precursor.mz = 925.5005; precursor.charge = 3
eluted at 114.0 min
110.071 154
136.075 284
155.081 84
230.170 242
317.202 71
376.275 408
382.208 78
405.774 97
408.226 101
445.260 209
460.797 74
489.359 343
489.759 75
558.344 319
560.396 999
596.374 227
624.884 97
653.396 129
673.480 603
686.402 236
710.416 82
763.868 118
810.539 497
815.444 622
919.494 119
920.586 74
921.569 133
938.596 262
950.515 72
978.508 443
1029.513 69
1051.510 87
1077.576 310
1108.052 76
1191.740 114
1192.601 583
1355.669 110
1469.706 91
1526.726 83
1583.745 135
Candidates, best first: {"(tmt)-SQIQEYVDYNGGPGVQHIALK(tmt)": "99%"}
PTMs: a TMT 6/10/11-plex tag on the N-terminus and a TMT 6/10/11-plex tag on K21
Calculated monoisotopic mass: 2773.4805 Da
Precursor error: -0.3 ppm
Explained intensity: 94%
Bond coverage: 18 of 20
Protein match: 4-hydroxyphenylpyruvate dioxygenase (HPD, A0ABI7Z1G3)
Organism: Felis catus
Measured neutral mass: 2773.480 Da
Residues the ladder does not order: P13-V15
Labelled peaks:
y1 376.28
y2 489.36
y3 560.40
y4 673.48
y5 810.54
y5 2+ 405.77
y6 938.60
y9 1191.74
y9 2+ 596.37
y10 2+ 624.88
y11 2+ 653.40
y12 2+ 710.42
b1 317.20
b2 445.26
b3 558.34
b4 686.40
b5 815.44
b6 978.51
b7 1077.58
b8 1192.60
b9 1355.67
b10 1469.71
b11 1526.73
b12 1583.75
b17 2+ 1051.51
b18 2+ 1108.05
y6-NH3 921.57
a6 950.52
precursor-H2O 3+ 919.49
internal GP 155.08
internal PGVQ 382.21
Imm-H 110.07
Imm-Y 136.08
tag ion 230.17

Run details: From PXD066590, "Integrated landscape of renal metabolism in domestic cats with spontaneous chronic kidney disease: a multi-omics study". Sample origin: Felis catus. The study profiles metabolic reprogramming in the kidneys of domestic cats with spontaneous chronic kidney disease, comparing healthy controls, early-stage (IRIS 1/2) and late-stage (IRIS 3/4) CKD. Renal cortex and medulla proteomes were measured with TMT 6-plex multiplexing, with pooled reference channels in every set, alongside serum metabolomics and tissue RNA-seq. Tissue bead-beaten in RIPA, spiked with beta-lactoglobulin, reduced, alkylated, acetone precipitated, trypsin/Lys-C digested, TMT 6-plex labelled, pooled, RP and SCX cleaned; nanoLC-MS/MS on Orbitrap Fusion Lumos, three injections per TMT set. The sample: material: kidney cortex. Proteolysis was carried out with trypsin. Instrument of acquisition: Orbitrap Fusion Lumos.